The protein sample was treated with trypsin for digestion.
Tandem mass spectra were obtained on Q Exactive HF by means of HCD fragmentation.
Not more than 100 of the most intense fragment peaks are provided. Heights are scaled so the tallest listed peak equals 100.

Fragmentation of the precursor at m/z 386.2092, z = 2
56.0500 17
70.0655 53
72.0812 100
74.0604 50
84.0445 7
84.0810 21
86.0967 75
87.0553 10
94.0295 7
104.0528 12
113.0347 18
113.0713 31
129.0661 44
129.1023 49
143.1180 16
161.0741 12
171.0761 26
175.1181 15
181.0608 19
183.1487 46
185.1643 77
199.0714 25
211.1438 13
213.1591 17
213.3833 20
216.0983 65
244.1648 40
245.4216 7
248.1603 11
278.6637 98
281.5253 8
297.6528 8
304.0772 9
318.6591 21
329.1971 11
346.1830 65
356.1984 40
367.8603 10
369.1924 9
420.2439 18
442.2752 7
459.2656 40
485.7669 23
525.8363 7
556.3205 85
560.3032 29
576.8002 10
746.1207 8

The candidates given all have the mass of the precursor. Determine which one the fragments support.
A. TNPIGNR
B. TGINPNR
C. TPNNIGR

Candidate A: TNPIGNR. b and y ions that find a matching peak: 6 for A, 1 for B and 2 for C.

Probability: 98%
Labelled peaks:
- P immonium, 70.07
- a1, 74.06
- L/I immonium, 86.10
- N immonium, 87.06
- y1, 175.12
- PI-CO internal, 183.15
- b2-NH3, 199.07
- PI internal, 211.14
- b2, 216.10
- y5 2+, 278.66
- y3, 346.18
- y4, 459.27
- y5, 556.32